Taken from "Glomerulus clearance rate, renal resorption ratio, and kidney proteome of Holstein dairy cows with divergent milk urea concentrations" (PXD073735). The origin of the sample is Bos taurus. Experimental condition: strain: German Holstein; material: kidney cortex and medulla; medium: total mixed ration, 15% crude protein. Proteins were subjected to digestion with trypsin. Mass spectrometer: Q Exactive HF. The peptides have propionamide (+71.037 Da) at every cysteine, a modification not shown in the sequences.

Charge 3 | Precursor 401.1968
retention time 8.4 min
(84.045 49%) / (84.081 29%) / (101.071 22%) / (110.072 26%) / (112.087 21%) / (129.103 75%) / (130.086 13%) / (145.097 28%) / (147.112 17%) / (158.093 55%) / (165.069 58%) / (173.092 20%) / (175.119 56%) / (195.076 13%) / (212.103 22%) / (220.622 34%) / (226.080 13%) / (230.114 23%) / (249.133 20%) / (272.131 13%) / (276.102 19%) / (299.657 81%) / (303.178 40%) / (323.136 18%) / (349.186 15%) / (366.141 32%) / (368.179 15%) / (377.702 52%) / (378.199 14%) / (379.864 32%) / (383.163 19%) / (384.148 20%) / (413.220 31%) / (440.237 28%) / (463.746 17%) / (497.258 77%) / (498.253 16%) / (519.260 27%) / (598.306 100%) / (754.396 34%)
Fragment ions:
175.119 y1 +R
303.178 y2 +Q
440.237 y3 +H
220.622 y3^2
497.258 y4 +G
249.133 y4^2
598.306 y5 +T
299.657 y5^2
754.396 y7 +GV
377.702 y7^2
413.220 y8^2 +A
463.746 y9^2 +T
276.102 b2 +M(ox)Q
158.093 y1-NH3
519.260 y10-NH3^2
212.103 b2-CH4SO
379.864 precursor-CH4SO^3
145.097 int. TA-CO
173.092 int. TA
230.114 int. QT
84.045 immonium Q-NH3
101.071 immonium Q
110.072 immonium H
112.087 immonium R-NH3
Sequence: M(ox)QTAGVTGHQR, probability 99%
Modifications: oxidation on M1
Calculated monoisotopic mass: 1200.5670 Da
Error: +1.3 ppm
Intensity explained: 71%
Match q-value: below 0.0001
Source protein: Mitochondrial coenzyme A transporter SLC25A42 (SLC25A42, E1B8B9)
Location: 254-264
Species: Bos taurus
Neutral mass: 1200.569 Da
Order not fixed by the main ion series: M1-Q2, G5-V6